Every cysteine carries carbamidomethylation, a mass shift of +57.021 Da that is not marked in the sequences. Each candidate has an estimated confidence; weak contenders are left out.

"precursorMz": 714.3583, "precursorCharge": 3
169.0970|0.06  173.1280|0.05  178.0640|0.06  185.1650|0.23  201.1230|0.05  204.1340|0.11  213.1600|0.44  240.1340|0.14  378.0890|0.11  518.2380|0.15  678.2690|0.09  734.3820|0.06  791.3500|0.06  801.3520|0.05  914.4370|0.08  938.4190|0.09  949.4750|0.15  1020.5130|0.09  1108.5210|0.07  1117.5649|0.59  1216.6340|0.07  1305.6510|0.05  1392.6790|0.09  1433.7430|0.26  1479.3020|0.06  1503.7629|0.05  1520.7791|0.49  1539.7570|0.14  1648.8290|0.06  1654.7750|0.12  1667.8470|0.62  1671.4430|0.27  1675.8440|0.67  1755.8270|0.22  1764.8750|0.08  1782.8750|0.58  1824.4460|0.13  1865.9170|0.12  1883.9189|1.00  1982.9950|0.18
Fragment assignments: internal TV-CO 173.1280, internal TV 201.1230, b3-H2O 240.1340, y13 1433.7430, y14-NH3 1503.7629, y14 1520.7791, y15 1667.8470, y16-H2O 1764.8750, y16 1782.8750, y17-H2O 1865.9170, y17 1883.9189, y18 1982.9950
Likeliest peptide: GTVTDFSGFDGRADAEVLRK 90%
Monoisotopic mass: 2140.0549 Da
Bond coverage: 6 of 19
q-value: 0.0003
Protein: Annexin A5 (Anxa5, P14668)
Taxon: Rattus norvegicus
Observed mass: 2140.053 Da
Residues whose order the peaks leave open: G1-T2, G8-K20
Apparently also in the isolation window: LVVPASQCGSLIGK [z=2] - y2 204.1340, b2 213.1600, y7 734.3820, y9 949.4750, y10 1020.5130, y11 1117.5649, y12 1216.6340

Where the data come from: Material from Rattus norvegicus was analysed. Protease for the digest: trypsin. Instrument: Q Exactive.